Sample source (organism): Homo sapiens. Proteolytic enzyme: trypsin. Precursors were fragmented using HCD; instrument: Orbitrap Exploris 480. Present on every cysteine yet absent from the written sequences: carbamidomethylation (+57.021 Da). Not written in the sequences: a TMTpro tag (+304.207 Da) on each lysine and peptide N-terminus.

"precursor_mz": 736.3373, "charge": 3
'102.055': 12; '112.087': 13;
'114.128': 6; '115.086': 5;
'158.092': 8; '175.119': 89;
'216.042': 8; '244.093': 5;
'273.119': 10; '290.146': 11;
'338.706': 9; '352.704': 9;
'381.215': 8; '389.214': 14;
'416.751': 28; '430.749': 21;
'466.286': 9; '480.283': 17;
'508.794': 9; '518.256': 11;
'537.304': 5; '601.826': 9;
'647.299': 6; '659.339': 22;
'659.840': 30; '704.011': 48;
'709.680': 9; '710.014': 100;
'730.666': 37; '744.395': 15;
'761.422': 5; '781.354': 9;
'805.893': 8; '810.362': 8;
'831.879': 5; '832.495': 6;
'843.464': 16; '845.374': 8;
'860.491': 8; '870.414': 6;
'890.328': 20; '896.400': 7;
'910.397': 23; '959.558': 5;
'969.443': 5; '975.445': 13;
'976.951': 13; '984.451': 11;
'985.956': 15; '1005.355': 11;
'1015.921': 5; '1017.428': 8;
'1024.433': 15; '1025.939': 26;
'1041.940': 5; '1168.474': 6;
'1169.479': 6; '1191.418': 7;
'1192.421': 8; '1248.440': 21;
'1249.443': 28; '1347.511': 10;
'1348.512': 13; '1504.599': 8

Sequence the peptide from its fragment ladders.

Precursor neutral mass is 2205.990 Da (m/z 736.3373, charge state 3+).

The y ladder begins at 19.018 (water plus a proton) and is read from the C-terminus:
y1 175.119: +156.101 = R
y2 290.146: +115.027 = D
y3 389.214: +99.068 = V
y4 518.256: +129.042 = E
y5 647.299: +129.043 = E
y6 890.328: +243.029 = Y(+79.97)
y7 1005.355: +115.027 = D
y? 1191.418: +186.063 = a gap, perhaps W, or A + D, or E + G
y? 1248.440: +57.022 = G
y? 1347.511: +99.071 = V
Taking the last y ion from MH+ leaves 859.49 = an unassigned stretch

Start at 1.007 (a proton) and follow the b series from the N-terminus:
b? 761.422: +760.415 = an unassigned stretch
b? 860.491: +99.069 = V
b? 959.558: +99.067 = V

Partial sequence: <760.415>VVG<186.063>DY[+79.9663]EEVDR.

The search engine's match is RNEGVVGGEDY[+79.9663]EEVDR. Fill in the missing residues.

760.415: [+304.2071]-RNEG, 760.415 by calculation
186.063: GE, 186.064 by calculation
Peptide mass: 2205.986 Da (calculated).

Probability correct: 99%
Explained peaks: 102.055 imm E; 112.087 imm R-NH3; 158.092 y1-NH3; 175.119 y1; 216.042 imm Y(ph); 244.093 internal-NE; 273.119 y2-NH3; 290.146 y2; 352.704 b3^2+; 381.215 b4^2+; 389.214 y3; 430.749 b5^2+; 480.283 b6^2+; 508.794 b7^2+; 518.256 y4; 537.304 b8^2+; 601.826 b9^2+; 647.299 y5; 659.339 b10^2+; 659.840 b10^2+ isotope; 730.666 prec-NH3^3+; 744.395 b4-NH3; 761.422 b4; 832.495 a5; 843.464 b5-NH3; 845.374 b12^2+; 860.491 b5; 890.328 y6; 959.558 b6; 1005.355 y7; 1191.418 y9; 1192.421 y9 isotope; 1248.440 y10; 1249.443 y10 isotope; 1347.511 y11; 1348.512 y11 isotope